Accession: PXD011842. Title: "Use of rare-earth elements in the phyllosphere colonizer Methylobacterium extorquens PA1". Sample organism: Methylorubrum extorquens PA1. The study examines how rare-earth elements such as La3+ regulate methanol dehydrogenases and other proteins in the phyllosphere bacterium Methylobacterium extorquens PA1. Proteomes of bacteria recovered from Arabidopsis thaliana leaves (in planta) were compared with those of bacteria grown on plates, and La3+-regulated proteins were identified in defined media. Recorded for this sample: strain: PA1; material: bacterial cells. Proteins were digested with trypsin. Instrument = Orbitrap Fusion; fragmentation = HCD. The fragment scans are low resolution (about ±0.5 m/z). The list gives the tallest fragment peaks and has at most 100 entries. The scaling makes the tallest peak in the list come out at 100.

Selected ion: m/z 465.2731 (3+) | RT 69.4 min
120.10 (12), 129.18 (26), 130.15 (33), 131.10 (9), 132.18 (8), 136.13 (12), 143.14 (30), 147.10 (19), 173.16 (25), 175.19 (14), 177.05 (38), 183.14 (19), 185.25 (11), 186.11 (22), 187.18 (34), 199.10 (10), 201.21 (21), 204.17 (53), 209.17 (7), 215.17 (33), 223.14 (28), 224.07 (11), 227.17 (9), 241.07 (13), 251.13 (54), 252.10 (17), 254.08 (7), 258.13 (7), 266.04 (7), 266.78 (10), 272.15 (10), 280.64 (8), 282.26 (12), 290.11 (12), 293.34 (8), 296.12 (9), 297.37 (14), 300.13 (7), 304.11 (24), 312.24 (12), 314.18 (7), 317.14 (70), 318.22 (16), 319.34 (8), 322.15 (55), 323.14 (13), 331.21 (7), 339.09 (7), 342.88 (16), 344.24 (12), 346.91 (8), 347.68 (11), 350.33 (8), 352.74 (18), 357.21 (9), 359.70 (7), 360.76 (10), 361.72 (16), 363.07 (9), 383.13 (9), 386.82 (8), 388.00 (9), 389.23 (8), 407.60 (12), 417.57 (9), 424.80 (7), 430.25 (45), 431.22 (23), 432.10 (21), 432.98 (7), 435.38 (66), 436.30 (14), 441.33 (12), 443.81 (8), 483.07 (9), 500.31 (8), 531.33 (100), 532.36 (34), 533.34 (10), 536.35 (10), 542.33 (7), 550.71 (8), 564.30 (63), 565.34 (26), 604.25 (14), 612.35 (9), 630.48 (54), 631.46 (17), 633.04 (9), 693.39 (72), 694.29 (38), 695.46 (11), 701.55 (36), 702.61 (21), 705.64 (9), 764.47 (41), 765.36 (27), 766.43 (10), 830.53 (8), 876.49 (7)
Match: HIALEEAVTLLGK - high
PTMs: none
Formula: C63H108N16O19
Theoretical neutral mass: 1392.7977 Da
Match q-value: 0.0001
Protein's organism: Methylorubrum extorquens
Residues whose order the peaks leave open: H1-I2
Peak assignments:
  147.10 y(1)
  204.17 y(2)
  317.14 y(3)
  430.25 y(4)
  531.33 y(5)
  630.48 y(6)
  701.55 y(7)
  830.53 y(8)
  251.13 b(2)
  322.15 b(3)
  435.38 b(4)
  564.30 b(5)
  693.39 b(6)
  764.47 b(7)
  483.07 b(9)^2
  186.11 y(2)-H2O
  300.13 y(3)-NH3
  223.14 a(2)
  436.30 b(4) isotope
  532.36 y(5) isotope
  565.34 b(5) isotope
  631.46 y(6) isotope
  694.29 b(6) isotope
  702.61 y(7) isotope